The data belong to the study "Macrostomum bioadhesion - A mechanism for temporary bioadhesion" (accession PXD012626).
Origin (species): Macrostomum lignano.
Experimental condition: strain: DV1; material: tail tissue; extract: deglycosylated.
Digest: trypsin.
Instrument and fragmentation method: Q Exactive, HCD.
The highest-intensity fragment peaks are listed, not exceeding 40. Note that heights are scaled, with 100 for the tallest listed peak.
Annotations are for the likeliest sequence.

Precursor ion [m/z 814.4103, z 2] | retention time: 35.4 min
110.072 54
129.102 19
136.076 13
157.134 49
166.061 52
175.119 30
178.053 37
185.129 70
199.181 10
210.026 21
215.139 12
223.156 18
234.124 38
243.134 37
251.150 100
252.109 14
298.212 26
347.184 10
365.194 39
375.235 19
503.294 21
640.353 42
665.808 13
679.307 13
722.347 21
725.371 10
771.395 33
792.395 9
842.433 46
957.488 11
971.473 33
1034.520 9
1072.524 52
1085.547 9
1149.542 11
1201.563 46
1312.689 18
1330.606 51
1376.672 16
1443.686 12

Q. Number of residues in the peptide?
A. Peptide length = 14 residues.

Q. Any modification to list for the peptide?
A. Nope.

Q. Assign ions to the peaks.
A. 175.119 y(1) | 375.235 y(3) | 503.294 y(4) | 640.353 y(5) | 771.395 y(6) | 842.433 y(7) | 971.473 y(8) | 1072.524 y(9) | 1201.563 y(10) | 1330.606 y(11) | 665.808 y(11)^2 | 1443.686 y(12) | 722.347 y(12)^2 | 185.129 b(2) | 298.212 b(3) | 157.134 a(2) | 215.139 internal IE-CO | 243.134 internal IE | 110.072 immonium H

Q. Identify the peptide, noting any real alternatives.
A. ALIEETEAMHQSLR
ID confidence: 99%
Lower-ranked matches: none

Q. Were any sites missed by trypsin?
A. None.

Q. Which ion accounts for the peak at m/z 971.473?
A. mz=971.473; ion=y(8); description=the last 8 residues (EAMHQSLR), charge 1+